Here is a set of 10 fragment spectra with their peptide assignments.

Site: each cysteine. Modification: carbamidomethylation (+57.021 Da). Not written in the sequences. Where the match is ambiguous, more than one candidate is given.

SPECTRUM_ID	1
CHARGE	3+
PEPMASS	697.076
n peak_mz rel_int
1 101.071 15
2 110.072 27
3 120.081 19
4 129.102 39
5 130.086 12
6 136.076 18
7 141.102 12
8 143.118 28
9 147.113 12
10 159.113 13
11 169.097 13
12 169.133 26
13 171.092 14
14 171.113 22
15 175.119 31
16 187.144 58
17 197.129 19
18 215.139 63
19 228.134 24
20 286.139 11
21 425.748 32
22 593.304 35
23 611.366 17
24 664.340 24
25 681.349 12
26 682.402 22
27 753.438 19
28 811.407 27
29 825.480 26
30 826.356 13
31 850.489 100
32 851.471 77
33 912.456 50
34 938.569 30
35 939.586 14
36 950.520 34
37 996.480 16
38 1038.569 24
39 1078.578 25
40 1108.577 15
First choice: KLLIGQDGILSTPAASHVIR, 90%
Modifications: none
Explained intensity: 35%
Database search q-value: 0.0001
Measured neutral mass: 2088.206 Da
Matched peaks:
y8: 850.49
y8(2+): 425.75
y1: 175.12
b9: 938.57
Imm-H: 110.07
b3-18(2+): 169.13
b8: 825.48
y10: 1038.57
y6: 682.40
y7: 753.44
y5: 611.37
Imm-Q: 101.07
internal DGI: 286.14

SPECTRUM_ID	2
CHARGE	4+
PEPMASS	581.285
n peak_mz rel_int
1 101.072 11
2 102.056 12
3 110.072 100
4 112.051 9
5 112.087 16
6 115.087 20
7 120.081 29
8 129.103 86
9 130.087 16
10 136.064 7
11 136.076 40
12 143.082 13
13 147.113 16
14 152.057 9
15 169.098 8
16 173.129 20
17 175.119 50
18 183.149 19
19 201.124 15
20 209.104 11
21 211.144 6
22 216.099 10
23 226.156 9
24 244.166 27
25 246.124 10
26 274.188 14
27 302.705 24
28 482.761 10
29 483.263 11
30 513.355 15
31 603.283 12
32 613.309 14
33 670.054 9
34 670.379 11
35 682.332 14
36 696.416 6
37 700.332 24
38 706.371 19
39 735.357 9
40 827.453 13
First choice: KAAGGGGGGSLGVYQHMNS(+79.97)PLKR, 90%
Modifications: phosphorylation on S19
Explained intensity: 44%
Measured neutral mass: 2321.111 Da
Matched peaks:
Imm-H: 110.07
y1: 175.12
Imm-Y: 136.08
b10: 700.33
y12-98(2+): 706.37
Imm-R-17: 112.09
y4: 513.36
b10-18: 682.33
b9: 613.31
y7-98: 827.45
y8-98(2+) M+1: 483.26
Imm-Q: 101.07
y8-98(2+): 482.76
y6-98: 696.42

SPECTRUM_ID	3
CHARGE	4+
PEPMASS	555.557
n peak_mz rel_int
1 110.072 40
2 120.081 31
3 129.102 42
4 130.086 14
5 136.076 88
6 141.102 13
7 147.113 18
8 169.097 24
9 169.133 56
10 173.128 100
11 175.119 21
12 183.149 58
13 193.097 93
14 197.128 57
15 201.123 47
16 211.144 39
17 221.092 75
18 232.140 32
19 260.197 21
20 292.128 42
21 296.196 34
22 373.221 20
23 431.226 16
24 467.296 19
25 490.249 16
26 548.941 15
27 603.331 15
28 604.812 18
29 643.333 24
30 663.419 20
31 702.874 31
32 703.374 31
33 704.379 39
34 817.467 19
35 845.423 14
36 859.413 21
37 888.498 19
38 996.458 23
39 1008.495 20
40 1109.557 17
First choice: SIAPIYGIPVVLHTDHCAKK, 90%
Modifications: only the fixed ones
Explained intensity: 42%
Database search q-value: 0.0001
Measured neutral mass: 2218.199 Da
Matched peaks:
a2: 173.13
Imm-Y: 136.08
b2: 201.12
y1-18: 129.10
Imm-H: 110.07
internal PVV: 296.20
y12(2+) M+1: 703.37
y12(2+): 702.87
y5: 643.33
y8: 996.46
y7: 859.41
y10(2+): 604.81
y1: 147.11
y9: 1109.56
internal PIYG: 431.23
y1-17: 130.09

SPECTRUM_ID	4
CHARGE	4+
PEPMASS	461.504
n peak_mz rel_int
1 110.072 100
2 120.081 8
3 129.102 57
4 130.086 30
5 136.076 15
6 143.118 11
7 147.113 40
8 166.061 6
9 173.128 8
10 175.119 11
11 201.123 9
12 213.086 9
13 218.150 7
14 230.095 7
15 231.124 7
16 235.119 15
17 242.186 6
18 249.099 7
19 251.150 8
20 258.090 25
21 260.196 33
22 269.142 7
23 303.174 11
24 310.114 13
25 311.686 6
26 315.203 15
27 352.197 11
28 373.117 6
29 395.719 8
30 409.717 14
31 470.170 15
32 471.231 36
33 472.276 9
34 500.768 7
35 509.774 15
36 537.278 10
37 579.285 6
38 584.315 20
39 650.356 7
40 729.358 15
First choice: VKHGDIITIHPCPDIK, 90%
Modifications: only the fixed ones
Explained intensity: 55%
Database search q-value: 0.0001
Measured neutral mass: 1841.987 Da
Matched peaks:
Imm-H: 110.07
y1-18: 129.10
y1: 147.11
y2: 260.20
y1-17: 130.09
y6: 729.36
internal PCPD: 470.17
internal HGD: 310.11
internal TIH: 352.20
b5: 537.28
y4: 472.28
b5(2+): 269.14
b6: 650.36
y2-18: 242.19
internal CPD: 373.12

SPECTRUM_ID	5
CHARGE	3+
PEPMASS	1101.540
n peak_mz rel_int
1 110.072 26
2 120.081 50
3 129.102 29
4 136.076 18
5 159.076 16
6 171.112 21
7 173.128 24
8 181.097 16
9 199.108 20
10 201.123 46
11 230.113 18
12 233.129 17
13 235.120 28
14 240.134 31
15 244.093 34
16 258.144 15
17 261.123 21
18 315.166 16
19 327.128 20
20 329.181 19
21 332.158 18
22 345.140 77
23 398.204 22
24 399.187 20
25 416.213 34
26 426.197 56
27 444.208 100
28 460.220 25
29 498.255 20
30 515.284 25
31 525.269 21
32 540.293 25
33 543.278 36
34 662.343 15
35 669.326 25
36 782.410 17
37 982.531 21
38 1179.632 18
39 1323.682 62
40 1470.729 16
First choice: VTGADVPTPYAQGLEEM(+15.99)AFPTESLIENHAAK, 90%
Modifications: oxidation on M17
Explained intensity: 79%
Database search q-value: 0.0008
Measured neutral mass: 3301.598 Da
Matched peaks:
b5: 444.21
internal TGAD: 345.14
b5-18: 426.20
Imm-F: 120.08
b2: 201.12
b6: 543.28
internal EN: 244.09
a5: 416.21
b3-18: 240.13
y1-18: 129.10
Imm-H: 110.07
y5: 540.29
internal PYAQ: 460.22
a6: 515.28
y6: 669.33
a2: 173.13
y9: 982.53
internal GL: 171.11
b6-18: 525.27
internal PY: 261.12
internal PT: 199.11
b4: 329.18
internal PYA: 332.16
Imm-Y: 136.08
internal TGA: 230.11
internal PY-28: 233.13
y7: 782.41
internal PT-18: 181.10
internal TG: 159.08
b3: 258.14

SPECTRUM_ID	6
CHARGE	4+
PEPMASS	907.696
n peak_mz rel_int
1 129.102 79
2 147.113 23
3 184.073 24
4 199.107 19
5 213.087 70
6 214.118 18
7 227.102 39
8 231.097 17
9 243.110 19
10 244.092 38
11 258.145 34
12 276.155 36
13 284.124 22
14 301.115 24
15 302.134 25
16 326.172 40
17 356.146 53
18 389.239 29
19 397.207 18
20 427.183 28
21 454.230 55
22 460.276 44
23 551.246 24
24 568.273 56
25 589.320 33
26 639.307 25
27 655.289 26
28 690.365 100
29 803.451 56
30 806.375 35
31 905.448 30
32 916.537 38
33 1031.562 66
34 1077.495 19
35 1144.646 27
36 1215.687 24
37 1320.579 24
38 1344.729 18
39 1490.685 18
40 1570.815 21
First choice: KYGQSAGNVGDEGGVAPDIQNPEEALDLITEAIEK, 99%
Modifications: none
Explained intensity: 93%
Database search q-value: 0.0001
Measured neutral mass: 3626.755 Da
Matched peaks:
y6: 690.37
y1-18: 129.10
internal PD: 213.09
y9: 1031.56
y7: 803.45
internal PDIQN: 568.27
internal PDIQ: 454.23
internal PEE: 356.15
y4: 460.28
internal PDI: 326.17
internal PE: 227.10
internal EGG: 244.09
y8: 916.54
y2: 276.16
b8: 806.38
y2-18: 258.15
y5: 589.32
b9: 905.45
y3: 389.24
internal PEEA: 427.18
y10: 1144.65
internal PEEALD: 655.29
internal TEA: 302.13
y11: 1215.69
b14: 1320.58
y1: 147.11
internal APD: 284.12
y14: 1570.82
internal QN: 243.11
b11: 1077.50
internal PE-28: 199.11
y12: 1344.73
internal APDI: 397.21
internal NV: 214.12
b16: 1490.69
internal TE: 231.10

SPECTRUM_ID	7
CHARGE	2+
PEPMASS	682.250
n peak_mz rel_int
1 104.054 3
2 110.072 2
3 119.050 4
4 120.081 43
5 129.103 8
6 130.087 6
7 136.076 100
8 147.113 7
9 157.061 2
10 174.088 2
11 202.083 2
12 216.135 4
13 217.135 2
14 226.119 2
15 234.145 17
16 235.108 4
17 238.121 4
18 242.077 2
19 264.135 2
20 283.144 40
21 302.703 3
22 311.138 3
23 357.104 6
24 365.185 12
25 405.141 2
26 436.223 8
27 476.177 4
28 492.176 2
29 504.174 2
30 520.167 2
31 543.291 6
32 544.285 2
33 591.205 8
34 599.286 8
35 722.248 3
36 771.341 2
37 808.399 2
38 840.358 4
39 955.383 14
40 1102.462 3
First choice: YFDS(+79.97)GDYAMSK, 99%
Modifications: phosphorylation on S4
Explained intensity: 81%
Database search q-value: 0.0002
Measured neutral mass: 1362.485 Da
Matched peaks:
Imm-Y: 136.08
Imm-F: 120.08
a2: 283.14
y2: 234.15
y9-98: 955.38
y3: 365.19
y1-18: 129.10
y5: 599.29
y4: 436.22
y1: 147.11
y1-17: 130.09
y8-98: 840.36
y2-18: 216.14
internal YA: 235.11
y10-98: 1102.46
Imm-M: 104.05
b2: 311.14
y7: 771.34

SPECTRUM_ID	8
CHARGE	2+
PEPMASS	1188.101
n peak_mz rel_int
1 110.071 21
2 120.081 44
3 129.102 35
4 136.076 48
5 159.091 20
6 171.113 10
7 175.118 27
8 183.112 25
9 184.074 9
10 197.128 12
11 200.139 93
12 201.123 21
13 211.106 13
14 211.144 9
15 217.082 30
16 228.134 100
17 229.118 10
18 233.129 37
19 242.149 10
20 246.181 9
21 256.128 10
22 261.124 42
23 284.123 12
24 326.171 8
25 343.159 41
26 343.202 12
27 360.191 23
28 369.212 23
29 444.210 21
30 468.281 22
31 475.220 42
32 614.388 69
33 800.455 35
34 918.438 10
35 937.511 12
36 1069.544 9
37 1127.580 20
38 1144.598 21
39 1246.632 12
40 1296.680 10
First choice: NLDTPYVDLYLMHWPASLVK, 90%
Modifications: none
Explained intensity: 78%
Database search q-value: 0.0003
Measured neutral mass: 2374.187 Da
Matched peaks:
b2: 228.13
a2: 200.14
y6: 614.39
Imm-Y: 136.08
internal PYVD: 475.22
internal PY: 261.12
b3: 343.16
internal PY-28: 233.13
y7: 800.46
y1-18: 129.10
internal DT: 217.08
internal SL-18: 183.11
internal PYV: 360.19
internal PASL: 369.21
internal PASLV: 468.28
internal SL: 201.12
b4: 444.21
Imm-H: 110.07
Imm-W: 159.09
b2-17: 211.11
y8: 937.51
internal PAS: 256.13
b8: 918.44
internal LD: 229.12
y2: 246.18

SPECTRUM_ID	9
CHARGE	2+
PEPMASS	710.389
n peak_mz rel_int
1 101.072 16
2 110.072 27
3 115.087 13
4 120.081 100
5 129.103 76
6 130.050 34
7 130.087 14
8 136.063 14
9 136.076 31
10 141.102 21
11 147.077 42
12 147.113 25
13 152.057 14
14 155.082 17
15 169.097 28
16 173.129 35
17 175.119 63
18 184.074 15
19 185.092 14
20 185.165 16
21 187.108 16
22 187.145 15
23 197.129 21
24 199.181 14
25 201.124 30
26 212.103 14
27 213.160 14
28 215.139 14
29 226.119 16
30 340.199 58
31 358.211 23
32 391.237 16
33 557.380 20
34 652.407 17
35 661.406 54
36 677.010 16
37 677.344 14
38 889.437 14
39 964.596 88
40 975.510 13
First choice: KGATPS(+79.97)QIGVILR, 90%
Modifications: phosphorylation on S6
Explained intensity: 32%
Measured neutral mass: 1418.763 Da
Matched peaks:
y9-98: 964.60
y1: 175.12
b4-18: 340.20
p-98(2+): 661.41
b2-17: 169.10
b4: 358.21
y5: 557.38
Imm-Q: 101.07

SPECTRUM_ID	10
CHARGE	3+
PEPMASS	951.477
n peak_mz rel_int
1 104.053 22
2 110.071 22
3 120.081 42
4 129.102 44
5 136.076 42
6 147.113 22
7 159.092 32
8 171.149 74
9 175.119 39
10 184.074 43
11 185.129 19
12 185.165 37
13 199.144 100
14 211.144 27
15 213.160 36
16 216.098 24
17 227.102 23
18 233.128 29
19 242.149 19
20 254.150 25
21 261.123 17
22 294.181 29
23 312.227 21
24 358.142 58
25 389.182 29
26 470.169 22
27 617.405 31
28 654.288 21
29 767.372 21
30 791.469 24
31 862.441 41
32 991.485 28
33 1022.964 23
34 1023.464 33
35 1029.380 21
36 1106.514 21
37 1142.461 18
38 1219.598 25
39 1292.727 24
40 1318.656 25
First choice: VVIAGAMWNNPHMLVLDEPTNFLDR, 90%
Modifications: none
Explained intensity: 41%
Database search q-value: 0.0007
Measured neutral mass: 2851.409 Da
Matched peaks:
b2: 199.14
a2: 171.15
Imm-F: 120.08
y7: 862.44
y1: 175.12
Imm-W: 159.09
y8: 991.49
y10: 1219.60
y11: 1318.66
Imm-M: 104.05
Imm-H: 110.07
b3: 312.23
y9: 1106.51
internal IAG: 242.15

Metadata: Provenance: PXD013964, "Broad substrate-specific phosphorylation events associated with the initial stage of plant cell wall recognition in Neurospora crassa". Source organism: Neurospora crassa. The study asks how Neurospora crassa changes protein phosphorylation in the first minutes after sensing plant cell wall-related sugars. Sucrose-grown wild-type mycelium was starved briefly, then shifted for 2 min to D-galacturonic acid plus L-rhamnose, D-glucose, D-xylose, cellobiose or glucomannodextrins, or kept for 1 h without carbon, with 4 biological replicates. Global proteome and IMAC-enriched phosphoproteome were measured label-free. Protein cleavage by trypsin. The instrument was Q Exactive.